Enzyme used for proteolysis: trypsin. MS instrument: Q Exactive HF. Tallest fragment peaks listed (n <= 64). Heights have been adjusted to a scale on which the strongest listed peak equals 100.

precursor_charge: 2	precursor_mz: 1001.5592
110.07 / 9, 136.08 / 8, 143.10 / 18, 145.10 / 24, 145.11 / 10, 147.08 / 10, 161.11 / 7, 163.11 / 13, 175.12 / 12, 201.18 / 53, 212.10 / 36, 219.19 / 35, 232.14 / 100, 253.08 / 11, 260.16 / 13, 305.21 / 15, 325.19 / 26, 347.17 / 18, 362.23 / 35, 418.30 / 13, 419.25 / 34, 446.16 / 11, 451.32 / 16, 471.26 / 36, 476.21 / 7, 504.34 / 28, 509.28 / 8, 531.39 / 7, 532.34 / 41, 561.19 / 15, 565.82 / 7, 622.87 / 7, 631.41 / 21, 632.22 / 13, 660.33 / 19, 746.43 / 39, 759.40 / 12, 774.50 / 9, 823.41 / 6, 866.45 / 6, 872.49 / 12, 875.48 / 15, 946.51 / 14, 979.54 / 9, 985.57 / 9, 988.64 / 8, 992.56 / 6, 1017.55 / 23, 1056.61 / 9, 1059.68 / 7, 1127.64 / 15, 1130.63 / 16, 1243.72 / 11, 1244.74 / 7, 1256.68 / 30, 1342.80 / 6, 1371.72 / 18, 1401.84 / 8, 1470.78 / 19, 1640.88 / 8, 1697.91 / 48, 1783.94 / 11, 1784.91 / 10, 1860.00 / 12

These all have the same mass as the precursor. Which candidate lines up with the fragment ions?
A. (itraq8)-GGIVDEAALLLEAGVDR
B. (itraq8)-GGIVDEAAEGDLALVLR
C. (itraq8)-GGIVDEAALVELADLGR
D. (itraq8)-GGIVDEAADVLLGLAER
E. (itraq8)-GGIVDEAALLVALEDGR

The answer is E. Matches (b and y ions) = 20 for A, 16 for B, 19 for C, 16 for D and 25 for E.

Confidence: very high
Ion assignments: y1+ 175.12, y2+ 232.14, y3+ 347.17, y4+ 476.21, y6+ 660.33, y7+ 759.40, y8+ 872.49, y9+ 985.57, y10+ 1056.61, y11+ 1127.64, y12+ 1256.68, y13+ 1371.72, y14+ 1470.78, y16+ 1640.88, b1+ 362.23, b2+ 419.25, b3+ 532.34, b4+ 631.41, b5+ 746.43, b6+ 875.48, b7+ 946.51, b8+ 1017.55, b9+ 1130.63, b10+ 1243.72, b11+ 1342.80, a3+ 504.34, p-H2O++ 992.56